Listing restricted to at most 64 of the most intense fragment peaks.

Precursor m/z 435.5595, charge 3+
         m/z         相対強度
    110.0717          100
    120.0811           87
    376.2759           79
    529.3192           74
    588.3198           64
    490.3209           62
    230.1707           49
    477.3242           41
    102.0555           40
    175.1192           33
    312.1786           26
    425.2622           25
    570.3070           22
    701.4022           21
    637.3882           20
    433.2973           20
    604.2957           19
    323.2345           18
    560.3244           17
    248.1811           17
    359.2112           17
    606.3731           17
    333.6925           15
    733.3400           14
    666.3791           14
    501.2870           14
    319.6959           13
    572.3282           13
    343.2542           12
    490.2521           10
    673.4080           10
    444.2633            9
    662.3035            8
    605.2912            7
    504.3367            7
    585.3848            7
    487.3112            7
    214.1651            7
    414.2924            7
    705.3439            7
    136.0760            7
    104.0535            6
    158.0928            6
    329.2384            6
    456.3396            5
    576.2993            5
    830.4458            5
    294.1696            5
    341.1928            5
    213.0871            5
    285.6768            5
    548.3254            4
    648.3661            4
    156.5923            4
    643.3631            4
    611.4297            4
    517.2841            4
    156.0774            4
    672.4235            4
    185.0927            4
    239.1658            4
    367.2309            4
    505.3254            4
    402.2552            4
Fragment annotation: 175.1192 (y1 +R), 312.1786 (y2 +H), 156.5923 (y2^2+), 425.2622 (y3 +I), 572.3282 (y4 +F), 359.2112 (b1 +[TMT6plex]-E), 490.2521 (b2 +M), 604.2957 (b3 +N), 733.3400 (b4 +E), 158.0928 (y1-NH3), 294.1696 (y2-H2O), 576.2993 (a3), 705.3439 (a4), 102.0555 (immonium E), 104.0535 (immonium M), 110.0717 (immonium H), 120.0811 (immonium F), 230.1707 (tag ion)
Suggested sequence: [TMT6plex]-EMNEFIHR (confidence 99%)
Modifications: a TMT 6/10/11-plex tag on the N-terminus
Molecular formula: C54[13C]4H90N15[15N]O16S
Monoisotopic mass: 1303.6546 Da
Precursor error: +1.6 ppm
Intensity explained: 40%
Bond coverage: 7 of 7
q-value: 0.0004
Neutral mass: 1303.657 Da
Residues whose order the peaks leave open: none
Likely interfering peptide: [TMT6plex]-LADHFGGK[TMT6plex] (3+, m/z 434.92): 376.2759 (y1), 414.2924 (b2), 433.2973 (y2), 490.3209 (y3), 529.3192 (b3), 637.3882 (y4), 666.3791 (b4)

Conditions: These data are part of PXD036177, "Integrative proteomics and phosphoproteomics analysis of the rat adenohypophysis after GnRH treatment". The sample originates from Rattus norvegicus. Recorded for this sample: material: adenohypophysis; multiplexed conditions: negative control and GnRH (gonadorelin) treated. Peptides were produced with trypsin as the protease. Acquisition details: instrument Q Exactive HF, fragmentation HCD.